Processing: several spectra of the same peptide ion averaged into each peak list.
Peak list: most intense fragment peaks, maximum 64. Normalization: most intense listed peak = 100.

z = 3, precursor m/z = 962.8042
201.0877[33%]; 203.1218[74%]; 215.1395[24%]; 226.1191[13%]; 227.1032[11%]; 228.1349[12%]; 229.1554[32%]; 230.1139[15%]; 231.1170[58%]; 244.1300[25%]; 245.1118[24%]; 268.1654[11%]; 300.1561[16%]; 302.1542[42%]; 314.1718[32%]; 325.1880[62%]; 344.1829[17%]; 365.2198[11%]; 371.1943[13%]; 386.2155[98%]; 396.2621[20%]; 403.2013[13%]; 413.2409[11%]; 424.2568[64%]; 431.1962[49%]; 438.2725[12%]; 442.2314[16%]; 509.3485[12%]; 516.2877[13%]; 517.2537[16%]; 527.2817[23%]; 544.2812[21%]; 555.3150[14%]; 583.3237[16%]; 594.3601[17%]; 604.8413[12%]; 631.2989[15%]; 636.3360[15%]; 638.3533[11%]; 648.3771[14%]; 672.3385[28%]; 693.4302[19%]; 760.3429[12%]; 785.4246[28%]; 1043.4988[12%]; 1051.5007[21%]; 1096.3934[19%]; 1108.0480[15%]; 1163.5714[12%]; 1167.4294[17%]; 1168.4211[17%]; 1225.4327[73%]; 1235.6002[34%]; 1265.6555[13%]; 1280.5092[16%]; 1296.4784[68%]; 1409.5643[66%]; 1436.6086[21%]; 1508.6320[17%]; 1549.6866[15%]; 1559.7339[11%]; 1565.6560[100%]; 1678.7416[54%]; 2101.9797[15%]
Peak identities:
mz,ion
386.2155,y4
517.2537,y5
631.2989,y6
760.3429,y7
1168.4211,y8
1225.4327,y9
1296.4784,y10
1409.5643,y11
1508.6320,y12
1565.6560,y13
1678.7416,y14
2101.9797,y18
1051.5007,y18^2+
1108.0480,y19^2+
231.1170,b2
302.1542,b3
431.1962,b4
544.2812,b5
672.3385,b6
785.4246,b7
203.1218,a2
403.2013,a4
516.2877,a5
201.0877,internal AE
228.1349,internal IN
300.1561,internal VAE
314.1718,internal AEL
325.1880,internal PIN
371.1943,internal ELQ
413.2409,internal VAEL
424.2568,internal PINV
438.2725,internal LPIN
442.2314,internal AELQ
594.3601,internal PINVIG
Peptide candidates:
1. MVAELQLPINVIGVLAGC(gsh)ENMPGGR 99%
Mods: glutathionylation on C18 | Elemental formula: C121H204N34O39S4 | Taxon: Escherichia coli | Order taken from the database: M1-V2, P8-V11, P22-R25

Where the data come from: Taxonomy: Escherichia coli. Which fragmentation method? HCD.